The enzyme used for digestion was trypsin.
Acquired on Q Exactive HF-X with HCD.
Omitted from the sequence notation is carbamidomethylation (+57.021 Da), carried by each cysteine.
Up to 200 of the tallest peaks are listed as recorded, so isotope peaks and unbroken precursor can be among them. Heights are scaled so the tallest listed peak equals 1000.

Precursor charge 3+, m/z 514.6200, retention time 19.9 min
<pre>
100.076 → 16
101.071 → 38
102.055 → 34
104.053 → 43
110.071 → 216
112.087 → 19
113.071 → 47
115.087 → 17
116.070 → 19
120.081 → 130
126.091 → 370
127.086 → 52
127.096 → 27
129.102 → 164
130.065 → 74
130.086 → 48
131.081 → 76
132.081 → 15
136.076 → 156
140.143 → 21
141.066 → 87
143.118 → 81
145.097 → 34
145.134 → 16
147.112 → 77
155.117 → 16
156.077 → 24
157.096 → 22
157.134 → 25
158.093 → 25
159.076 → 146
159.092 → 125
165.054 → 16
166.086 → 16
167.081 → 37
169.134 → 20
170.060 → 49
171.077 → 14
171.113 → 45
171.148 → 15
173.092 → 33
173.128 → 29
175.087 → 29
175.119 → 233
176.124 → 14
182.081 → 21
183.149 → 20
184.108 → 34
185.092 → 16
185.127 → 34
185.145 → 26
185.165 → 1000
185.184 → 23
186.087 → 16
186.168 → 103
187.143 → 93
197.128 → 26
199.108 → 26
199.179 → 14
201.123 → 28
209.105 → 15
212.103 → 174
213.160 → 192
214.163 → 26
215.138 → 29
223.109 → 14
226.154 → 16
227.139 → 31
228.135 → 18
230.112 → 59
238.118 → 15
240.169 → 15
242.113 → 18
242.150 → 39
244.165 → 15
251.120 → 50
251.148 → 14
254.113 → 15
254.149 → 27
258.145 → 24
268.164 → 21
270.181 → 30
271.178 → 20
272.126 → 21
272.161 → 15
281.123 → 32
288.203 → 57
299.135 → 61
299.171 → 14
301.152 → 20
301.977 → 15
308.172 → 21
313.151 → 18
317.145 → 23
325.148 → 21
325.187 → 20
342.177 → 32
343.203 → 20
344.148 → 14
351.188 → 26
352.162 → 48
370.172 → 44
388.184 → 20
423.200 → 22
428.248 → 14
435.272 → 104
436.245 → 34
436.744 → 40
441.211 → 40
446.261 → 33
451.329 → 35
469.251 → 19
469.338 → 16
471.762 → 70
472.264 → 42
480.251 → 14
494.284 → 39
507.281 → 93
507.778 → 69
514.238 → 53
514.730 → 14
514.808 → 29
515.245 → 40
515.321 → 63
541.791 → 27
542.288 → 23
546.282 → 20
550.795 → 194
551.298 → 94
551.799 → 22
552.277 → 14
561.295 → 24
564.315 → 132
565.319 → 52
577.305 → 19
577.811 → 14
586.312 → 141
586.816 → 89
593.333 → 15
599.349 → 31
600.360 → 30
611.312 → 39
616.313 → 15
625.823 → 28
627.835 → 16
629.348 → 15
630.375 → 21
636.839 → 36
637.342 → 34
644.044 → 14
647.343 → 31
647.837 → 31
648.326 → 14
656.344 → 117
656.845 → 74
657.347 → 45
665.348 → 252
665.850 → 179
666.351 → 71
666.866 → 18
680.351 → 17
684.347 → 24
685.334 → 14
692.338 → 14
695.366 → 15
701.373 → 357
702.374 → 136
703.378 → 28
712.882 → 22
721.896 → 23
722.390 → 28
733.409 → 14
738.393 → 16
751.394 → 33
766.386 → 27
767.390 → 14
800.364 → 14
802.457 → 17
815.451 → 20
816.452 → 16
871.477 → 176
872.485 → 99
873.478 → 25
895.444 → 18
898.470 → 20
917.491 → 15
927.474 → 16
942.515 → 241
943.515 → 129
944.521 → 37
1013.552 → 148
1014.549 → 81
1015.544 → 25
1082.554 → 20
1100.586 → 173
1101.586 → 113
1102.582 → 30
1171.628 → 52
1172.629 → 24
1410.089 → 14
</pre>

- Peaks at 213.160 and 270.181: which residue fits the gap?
  It works out to 57.021, which fits glycine (G) (residue mass 57.021).

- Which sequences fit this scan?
  VIGTASAAK[Acetyl]HEFLR
How sure: 99%

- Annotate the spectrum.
  175.119  y1
288.203  y2
435.272  y3
564.315  y4
701.373  y5
351.188  y5^2+
871.477  y6
436.245  y6^2+
942.515  y7
471.762  y7^2+
1013.552  y8
507.281  y8^2+
1100.586  y9
550.795  y9^2+
1171.628  y10
586.312  y10^2+
636.839  y11^2+
665.348  y12^2+
721.896  y13^2+
213.160  b2
270.181  b3
627.835  b12^2+
158.093  y1-NH3
271.178  y2-NH3
684.347  y5-NH3
541.791  y9-H2O^2+
577.305  y10-H2O^2+
656.344  y12-H2O^2+
712.882  y13-H2O^2+
185.165  a2
131.081  internal GT-CO
141.066  internal GT-H2O
145.097  internal TA-CO
159.076  internal GT
171.113  internal IG
173.092  internal TA
212.103  internal GTA-H2O
230.112  internal GTA
242.150  internal AK[Acetyl]
254.149  internal IGT-H2O
272.161  internal IGT
301.152  internal ASAA
308.172  internal K[Acetyl]H
317.145  internal GTAS
102.055  immonium E
110.071  immonium H
112.087  immonium R-NH3
120.081  immonium F
126.091  immonium K(ac)-NH3
143.118  immonium K(ac)
127.096  immonium K(ac)-NH3 isotope
176.124  y1 isotope
186.168  a2 isotope
214.163  b2 isotope
472.264  y7^2+ isotope
507.778  y8^2+ isotope
542.288  y9-H2O^2+ isotope
551.298  y9^2+ isotope
551.799  y9^2+ 2nd isotope
565.319  y4 isotope
577.811  y10-H2O^2+ isotope
586.816  y10^2+ isotope
637.342  y11^2+ isotope
656.845  y12-H2O^2+ isotope
657.347  y12-H2O^2+ 2nd isotope
665.850  y12^2+ isotope
666.351  y12^2+ 2nd isotope
702.374  y5 isotope
703.378  y5 2nd isotope
872.485  y6 isotope
943.515  y7 isotope
944.521  y7 2nd isotope
1014.549  y8 isotope
1015.544  y8 2nd isotope
1101.586  y9 isotope
1102.582  y9 2nd isotope
1172.629  y10 isotope

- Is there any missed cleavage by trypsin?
  Zero.